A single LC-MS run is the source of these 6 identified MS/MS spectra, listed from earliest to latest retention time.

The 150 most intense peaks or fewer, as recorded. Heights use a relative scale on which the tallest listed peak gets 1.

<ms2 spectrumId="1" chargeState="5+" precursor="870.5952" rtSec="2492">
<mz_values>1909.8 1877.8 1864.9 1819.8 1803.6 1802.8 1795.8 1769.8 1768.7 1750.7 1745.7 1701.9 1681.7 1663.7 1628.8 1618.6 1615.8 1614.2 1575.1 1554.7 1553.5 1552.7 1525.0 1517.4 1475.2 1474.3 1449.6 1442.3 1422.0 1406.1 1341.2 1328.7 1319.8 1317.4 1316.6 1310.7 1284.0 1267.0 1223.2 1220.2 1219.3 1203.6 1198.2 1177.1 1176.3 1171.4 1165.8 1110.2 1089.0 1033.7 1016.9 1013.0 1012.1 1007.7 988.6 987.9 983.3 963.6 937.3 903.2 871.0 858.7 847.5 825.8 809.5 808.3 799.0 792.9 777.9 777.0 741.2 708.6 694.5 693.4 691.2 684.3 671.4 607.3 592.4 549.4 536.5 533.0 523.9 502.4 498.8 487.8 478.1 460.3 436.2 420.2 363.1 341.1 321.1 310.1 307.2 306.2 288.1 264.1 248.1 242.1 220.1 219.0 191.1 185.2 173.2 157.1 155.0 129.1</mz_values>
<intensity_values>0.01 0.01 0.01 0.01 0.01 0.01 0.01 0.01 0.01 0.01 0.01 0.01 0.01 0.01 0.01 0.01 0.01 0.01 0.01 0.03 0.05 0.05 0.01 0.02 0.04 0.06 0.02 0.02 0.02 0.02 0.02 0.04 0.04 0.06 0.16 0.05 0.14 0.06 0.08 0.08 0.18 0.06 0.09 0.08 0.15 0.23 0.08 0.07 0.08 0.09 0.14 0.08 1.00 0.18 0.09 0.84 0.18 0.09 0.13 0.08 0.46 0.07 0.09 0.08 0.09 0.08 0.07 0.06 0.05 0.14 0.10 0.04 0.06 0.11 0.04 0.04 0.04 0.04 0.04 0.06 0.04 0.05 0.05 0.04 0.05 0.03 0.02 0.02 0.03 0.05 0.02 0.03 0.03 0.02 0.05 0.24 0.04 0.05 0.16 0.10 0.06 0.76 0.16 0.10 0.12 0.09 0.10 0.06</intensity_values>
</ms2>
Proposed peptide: M[Oxidation]ASPPPSGPPSAAHTPFHQSPVEEKSEPQDFQEDSWGDTK (0.99)
Marked peaks: 129.1 = y1-H2O, 191.1 = a2, 219.0 = b2, 248.1 = y2, 288.1 = b3-H2O, 306.2 = b3, 363.1 = y3, 420.2 = y4, 684.3 = b7, 693.4 = y6, 694.5 = y6 isotope, 741.2 = b8, 777.0 = y13++, 808.3 = y7, 937.3 = y8, 983.3 = y25+++, 1016.9 = y26+++, 1089.0 = b22-H2O++, 1171.4 = y31+++, 1176.3 = y20++, 1219.3 = y21++, 1284.0 = y35+++ or y22++, 1316.6 = y36+++, 1474.3 = y25++, 1552.7 = y13, 1553.5 = y13 isotope, 1681.7 = y14, 1768.7 = y15, 1769.8 = y15 isotope

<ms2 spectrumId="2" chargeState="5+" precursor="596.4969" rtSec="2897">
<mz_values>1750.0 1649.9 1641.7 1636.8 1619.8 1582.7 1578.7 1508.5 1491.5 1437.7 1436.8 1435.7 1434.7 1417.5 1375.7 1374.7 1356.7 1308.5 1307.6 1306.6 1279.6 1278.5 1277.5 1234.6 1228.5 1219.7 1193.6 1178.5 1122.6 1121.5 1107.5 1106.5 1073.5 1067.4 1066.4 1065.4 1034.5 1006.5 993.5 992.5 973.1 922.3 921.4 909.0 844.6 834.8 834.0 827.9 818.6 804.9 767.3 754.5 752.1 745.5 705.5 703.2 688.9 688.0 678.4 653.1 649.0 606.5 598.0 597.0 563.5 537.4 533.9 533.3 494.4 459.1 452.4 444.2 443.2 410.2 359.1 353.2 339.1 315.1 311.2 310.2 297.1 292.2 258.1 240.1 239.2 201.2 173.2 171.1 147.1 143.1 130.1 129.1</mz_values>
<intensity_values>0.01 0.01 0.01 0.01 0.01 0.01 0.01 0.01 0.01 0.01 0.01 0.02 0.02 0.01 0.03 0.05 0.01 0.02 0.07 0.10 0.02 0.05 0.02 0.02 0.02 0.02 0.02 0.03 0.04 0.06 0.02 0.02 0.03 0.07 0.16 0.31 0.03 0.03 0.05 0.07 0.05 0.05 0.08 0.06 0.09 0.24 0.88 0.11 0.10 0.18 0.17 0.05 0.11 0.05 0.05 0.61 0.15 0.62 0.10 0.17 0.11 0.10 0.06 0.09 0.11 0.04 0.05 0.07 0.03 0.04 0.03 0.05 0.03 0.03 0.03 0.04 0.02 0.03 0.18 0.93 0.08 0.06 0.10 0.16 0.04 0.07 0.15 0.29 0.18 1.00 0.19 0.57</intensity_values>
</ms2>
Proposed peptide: GLSLSRFSWGAEGQKPGFGYGGRASDYK (0.99)
Marked peaks: 129.1 = y1-H2O, 143.1 = a2, 147.1 = y1, 171.1 = b2, 240.1 = b3-H2O, 258.1 = b3, 310.2 = y2, 353.2 = b4-H2O, 494.4 = y4-H2O, 563.5 = y16+++, 606.5 = y17+++, 649.0 = y19+++ or b19-H2O+++, 688.0 = y13++, 752.1 = y14++, 844.6 = y16++, 909.0 = y17++, 1034.5 = b9, 1374.7 = y13, 1375.7 = y13 isotope

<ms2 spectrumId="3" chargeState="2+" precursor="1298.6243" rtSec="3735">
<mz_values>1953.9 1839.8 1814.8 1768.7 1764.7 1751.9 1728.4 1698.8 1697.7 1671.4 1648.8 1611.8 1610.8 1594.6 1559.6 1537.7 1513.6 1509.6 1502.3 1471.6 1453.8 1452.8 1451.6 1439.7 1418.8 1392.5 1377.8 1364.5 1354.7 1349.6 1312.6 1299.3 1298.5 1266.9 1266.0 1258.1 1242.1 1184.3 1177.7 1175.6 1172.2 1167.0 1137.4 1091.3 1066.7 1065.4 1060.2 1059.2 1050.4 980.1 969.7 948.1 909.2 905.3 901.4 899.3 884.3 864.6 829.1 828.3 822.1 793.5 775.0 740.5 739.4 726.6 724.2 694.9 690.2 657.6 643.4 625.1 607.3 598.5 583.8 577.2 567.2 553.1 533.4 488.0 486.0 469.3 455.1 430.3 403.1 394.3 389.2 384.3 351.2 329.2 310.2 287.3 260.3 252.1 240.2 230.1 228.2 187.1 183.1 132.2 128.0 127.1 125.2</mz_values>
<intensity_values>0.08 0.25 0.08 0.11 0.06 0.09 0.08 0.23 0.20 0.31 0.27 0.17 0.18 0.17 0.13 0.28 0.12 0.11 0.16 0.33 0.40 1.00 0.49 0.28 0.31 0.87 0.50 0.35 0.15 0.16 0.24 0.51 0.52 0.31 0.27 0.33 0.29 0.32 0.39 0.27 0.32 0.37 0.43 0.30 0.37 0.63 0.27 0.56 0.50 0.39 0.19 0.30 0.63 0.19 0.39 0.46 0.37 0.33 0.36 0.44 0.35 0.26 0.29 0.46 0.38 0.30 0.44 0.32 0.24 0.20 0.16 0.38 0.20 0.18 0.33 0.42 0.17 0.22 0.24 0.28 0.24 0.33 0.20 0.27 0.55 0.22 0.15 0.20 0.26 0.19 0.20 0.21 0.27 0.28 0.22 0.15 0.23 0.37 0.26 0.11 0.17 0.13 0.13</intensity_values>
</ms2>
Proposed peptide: TVQTAAANAASTAATSAAQNAFKGNQM (0.99)
Marked peaks: 183.1 = b2-H2O, 329.2 = b3, 430.3 = b4, 577.2 = y5, 724.2 = y6, 739.4 = b8-H2O, 828.3 = b9, 899.3 = b10, 909.2 = y8, 1312.6 = b15-H2O, 1349.6 = y13-H2O, 1509.6 = y15, 1559.6 = b18, 1610.8 = y16, 1611.8 = y16 isotope, 1697.7 = y17, 1698.8 = y17 isotope, 1768.7 = y18, 1839.8 = y19, 1953.9 = y20

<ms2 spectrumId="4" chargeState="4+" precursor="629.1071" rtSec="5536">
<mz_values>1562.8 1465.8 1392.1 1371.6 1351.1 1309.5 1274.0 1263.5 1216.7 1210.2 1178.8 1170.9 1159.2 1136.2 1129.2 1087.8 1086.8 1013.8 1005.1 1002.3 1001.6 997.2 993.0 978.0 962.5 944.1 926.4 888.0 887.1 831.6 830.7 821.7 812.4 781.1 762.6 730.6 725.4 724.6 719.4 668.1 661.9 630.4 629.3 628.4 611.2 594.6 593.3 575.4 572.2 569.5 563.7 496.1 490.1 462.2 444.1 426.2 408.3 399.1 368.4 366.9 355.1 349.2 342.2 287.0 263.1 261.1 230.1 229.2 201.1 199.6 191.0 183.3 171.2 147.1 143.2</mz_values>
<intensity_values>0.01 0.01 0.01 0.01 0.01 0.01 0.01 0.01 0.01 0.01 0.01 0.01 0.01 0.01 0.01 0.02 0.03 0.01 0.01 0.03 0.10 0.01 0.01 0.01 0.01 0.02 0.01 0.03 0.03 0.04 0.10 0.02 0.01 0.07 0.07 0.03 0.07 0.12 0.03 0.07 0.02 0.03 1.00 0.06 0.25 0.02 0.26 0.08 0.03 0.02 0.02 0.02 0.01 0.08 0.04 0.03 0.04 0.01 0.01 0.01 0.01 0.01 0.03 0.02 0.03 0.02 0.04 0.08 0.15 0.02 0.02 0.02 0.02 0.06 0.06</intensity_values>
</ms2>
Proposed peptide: DLIGIDNLVTPGREFIRLGSLSK (0.99)
Marked peaks: 147.1 = y1, 201.1 = a2, 229.2 = b2, 342.2 = b3, 399.1 = b4, 575.4 = y10++, 668.1 = y18+++, 724.6 = y20+++ or b7-NH3, 730.6 = y13++, 762.6 = y21+++, 781.1 = y14++, 830.7 = y15++, 887.1 = y16++, 944.1 = y17++, 1001.6 = y18++, 1086.8 = y20++

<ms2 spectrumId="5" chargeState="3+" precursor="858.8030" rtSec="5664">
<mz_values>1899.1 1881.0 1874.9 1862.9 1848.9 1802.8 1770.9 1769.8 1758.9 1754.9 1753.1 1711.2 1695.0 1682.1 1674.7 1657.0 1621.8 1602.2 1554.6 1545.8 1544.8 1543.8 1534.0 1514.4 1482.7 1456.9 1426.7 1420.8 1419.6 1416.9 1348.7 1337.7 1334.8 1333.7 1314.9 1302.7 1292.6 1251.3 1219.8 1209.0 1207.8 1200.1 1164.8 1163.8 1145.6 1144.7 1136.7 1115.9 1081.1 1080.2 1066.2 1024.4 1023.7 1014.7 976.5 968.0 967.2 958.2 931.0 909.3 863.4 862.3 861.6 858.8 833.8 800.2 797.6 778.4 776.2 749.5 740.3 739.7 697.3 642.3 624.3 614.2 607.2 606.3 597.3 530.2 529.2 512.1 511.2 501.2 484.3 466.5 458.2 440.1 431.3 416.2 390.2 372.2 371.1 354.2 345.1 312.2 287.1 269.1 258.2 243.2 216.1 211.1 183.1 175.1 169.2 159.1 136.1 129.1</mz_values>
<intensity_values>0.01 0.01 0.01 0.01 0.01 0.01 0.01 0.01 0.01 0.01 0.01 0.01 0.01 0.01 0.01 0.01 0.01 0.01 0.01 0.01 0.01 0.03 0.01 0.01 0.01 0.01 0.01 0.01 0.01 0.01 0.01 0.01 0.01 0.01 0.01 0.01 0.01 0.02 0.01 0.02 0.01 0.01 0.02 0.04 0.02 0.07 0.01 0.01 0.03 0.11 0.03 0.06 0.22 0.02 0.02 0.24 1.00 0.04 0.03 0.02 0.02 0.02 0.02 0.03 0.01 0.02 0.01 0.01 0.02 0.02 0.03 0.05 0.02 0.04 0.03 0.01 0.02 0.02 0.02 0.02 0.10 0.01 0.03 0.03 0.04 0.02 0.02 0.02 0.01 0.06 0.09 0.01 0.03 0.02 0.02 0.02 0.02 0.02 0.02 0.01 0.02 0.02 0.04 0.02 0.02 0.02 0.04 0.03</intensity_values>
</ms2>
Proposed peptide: ASQELIPIEDFITPVRFLDKSR (0.99)
Marked peaks: 269.1 = b3-H2O, 390.2 = y3, 416.2 = b4, 501.2 = a5, 511.2 = b5-H2O, 529.2 = b5, 530.2 = b5 isotope, 624.3 = b6-H2O, 642.3 = b6, 958.2 = y16-H2O++, 967.2 = y16++, 1014.7 = y17-H2O++, 1023.7 = y17++, 1080.2 = y18++, 1144.7 = y19++

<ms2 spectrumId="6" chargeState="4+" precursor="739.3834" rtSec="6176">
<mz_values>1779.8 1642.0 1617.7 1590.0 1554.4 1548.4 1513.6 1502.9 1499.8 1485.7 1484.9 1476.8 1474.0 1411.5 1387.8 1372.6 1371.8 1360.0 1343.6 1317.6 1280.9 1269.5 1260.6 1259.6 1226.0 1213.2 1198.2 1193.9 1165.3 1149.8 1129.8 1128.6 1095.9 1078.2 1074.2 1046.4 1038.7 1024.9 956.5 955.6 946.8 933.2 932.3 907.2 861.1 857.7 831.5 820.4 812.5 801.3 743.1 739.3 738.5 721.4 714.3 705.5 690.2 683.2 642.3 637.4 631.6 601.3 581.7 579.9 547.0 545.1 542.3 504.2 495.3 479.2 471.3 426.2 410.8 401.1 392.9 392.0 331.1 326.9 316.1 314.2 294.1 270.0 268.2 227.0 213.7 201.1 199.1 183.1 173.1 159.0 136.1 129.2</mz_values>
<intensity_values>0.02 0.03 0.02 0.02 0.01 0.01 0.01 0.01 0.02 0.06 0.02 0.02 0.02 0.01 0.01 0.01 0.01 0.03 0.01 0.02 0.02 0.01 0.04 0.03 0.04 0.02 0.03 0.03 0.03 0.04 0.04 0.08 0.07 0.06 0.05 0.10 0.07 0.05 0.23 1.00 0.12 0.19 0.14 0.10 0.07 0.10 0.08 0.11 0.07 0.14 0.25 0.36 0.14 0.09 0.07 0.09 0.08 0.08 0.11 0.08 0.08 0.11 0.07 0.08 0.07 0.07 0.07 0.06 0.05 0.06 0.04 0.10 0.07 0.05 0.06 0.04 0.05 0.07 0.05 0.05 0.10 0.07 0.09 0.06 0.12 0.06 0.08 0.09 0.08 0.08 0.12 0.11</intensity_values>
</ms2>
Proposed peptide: VEGAFPVTMLPGDGVGPELMHAVKEVFK (0.99)
Marked peaks: 201.1 = a2, 294.1 = y2, 410.8 = y7++, 479.2 = y8++, 504.2 = b5, 601.3 = b6 or y10++, 714.3 = y12++, 743.1 = y13++, 801.3 = b8, 820.4 = y7, 907.2 = y17++, 932.3 = b9, 955.6 = y18++, 1226.0 = y23++

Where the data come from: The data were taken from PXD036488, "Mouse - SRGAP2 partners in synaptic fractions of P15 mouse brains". Sample: Mus musculus. Digestion: trypsin. Recorded with HCD fragmentation (instrument: Orbitrap Fusion). MS2 resolution: low (0.5 m/z tolerance).